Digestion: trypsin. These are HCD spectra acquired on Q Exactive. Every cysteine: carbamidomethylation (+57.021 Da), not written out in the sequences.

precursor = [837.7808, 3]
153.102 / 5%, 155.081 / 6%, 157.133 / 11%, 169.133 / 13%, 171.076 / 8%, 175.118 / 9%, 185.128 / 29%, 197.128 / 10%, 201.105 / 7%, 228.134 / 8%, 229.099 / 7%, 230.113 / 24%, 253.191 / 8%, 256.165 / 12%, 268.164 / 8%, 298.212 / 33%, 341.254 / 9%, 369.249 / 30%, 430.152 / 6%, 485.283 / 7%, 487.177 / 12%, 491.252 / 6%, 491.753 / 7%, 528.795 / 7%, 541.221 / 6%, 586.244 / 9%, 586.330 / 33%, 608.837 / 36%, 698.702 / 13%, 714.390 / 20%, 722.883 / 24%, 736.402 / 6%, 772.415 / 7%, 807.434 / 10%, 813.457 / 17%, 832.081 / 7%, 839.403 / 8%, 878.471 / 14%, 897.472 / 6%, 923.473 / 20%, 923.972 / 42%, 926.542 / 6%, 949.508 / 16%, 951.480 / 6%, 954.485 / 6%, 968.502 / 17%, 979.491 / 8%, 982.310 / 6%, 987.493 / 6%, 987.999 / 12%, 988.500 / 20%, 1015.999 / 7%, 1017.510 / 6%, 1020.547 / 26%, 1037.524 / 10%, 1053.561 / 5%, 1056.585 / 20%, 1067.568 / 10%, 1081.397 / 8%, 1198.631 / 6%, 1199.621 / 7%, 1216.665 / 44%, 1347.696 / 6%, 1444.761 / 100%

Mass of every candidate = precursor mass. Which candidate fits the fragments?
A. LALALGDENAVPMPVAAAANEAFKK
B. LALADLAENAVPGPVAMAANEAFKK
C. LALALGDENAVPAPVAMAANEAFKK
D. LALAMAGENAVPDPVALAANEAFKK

Candidate A.

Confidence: 0.99
Fragment matches:
- y6, 736.402
- y7, 807.434
- y8, 878.471
- y9, 949.508
- y10, 1020.547
- y12, 1216.665
- y12^2, 608.837
- y13, 1347.696
- y14, 1444.761
- y14^2, 722.883
- y15^2, 772.415
- y24^2, 1199.621
- b2, 185.128
- b3, 298.212
- b4, 369.249
- b9, 897.472
- b10, 968.502
- b11, 1067.568
- b10-NH3, 951.480
- a2, 157.133
- a4, 341.254
- VP-CO internal, 169.133
- VP internal, 197.128
- PM-CO internal, 201.105
- PM internal, 229.099
- ALA internal, 256.165
- AVP internal, 268.164
- DENA internal, 430.152